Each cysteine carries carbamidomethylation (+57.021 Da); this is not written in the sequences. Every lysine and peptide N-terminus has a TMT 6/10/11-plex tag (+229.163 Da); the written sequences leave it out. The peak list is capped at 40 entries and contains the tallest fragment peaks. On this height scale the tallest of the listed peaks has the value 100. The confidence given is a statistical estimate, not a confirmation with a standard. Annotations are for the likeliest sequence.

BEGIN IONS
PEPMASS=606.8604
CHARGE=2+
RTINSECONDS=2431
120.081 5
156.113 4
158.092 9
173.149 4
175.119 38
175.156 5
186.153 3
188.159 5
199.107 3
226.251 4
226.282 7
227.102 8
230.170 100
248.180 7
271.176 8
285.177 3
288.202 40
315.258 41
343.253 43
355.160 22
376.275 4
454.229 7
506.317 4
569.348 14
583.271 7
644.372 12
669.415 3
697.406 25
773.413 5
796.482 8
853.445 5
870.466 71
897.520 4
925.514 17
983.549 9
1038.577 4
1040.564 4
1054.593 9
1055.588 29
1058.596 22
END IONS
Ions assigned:
y1-NH3 158.092
y1 175.119
int. PE-CO 199.107
int. PE 227.102
whole tag 230.170
y2-NH3 271.176
y2 288.202
a1 315.258
b1 343.253
int. PEQ 355.160
int. PEQV 454.229
b3 569.348
int. PEQVE 583.271
y5 644.372
a4 669.415
b4 697.406
y6 773.413
b5 796.482
y7-NH3 853.445
y7 870.466
a6 897.520
b6 925.514
Candidate: LPEQVELR (prob. 99%)
PTMs: only the fixed ones | Elemental formula: C51[13C]4H94N13[15N]O16 | Precursor error: -1.2 ppm | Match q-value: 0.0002 | Organism: Homo sapiens

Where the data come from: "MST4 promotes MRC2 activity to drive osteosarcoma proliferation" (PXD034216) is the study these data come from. Sampled organism(s): Homo sapiens. Recorded for this sample: strain: SaOS-2; material: osteosarcoma cells; tmt mix: MST4 overexpression and empty vector control, three replicates each. The digesting enzyme was trypsin. Instrument: Orbitrap Fusion; fragmentation: HCD.